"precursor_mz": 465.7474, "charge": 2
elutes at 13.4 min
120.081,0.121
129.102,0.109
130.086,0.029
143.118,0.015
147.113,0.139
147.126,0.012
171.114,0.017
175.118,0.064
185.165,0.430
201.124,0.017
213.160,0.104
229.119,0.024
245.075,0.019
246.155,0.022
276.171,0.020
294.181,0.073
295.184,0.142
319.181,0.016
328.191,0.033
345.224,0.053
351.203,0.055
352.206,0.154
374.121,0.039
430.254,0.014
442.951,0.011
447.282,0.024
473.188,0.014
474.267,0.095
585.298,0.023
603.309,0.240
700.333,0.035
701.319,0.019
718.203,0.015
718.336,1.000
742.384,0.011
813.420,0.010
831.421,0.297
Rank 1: VLDEEVAR, 0.99
Elemental formula: C39H67N11O15 | Precursor error: -1.7 ppm | Intensity explained: 71% | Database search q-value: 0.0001 | Observed mass: 929.480 Da
Peak identities: 143.118 = internal VA-CO; 171.114 = internal VA; 175.118 = y1; 185.165 = a2; 201.124 = internal LD-CO; 213.160 = b2; 229.119 = internal LD; 245.075 = internal DE; 246.155 = y2; 328.191 = b3; 345.224 = y3; 374.121 = internal DEE; 473.188 = internal DEEV; 474.267 = y4; 585.298 = y5-H2O; 603.309 = y5; 718.336 = y6; 831.421 = y7

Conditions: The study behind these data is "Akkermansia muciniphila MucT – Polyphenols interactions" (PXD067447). Source organism: Akkermansia muciniphila ATCC BAA-835. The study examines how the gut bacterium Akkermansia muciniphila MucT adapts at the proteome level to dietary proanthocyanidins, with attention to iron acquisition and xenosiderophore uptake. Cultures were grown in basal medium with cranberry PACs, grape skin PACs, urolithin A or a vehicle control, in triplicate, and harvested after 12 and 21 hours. Proteolysis: trypsin. The instrument was Orbitrap Exploris 480, and the fragmentation method was HCD.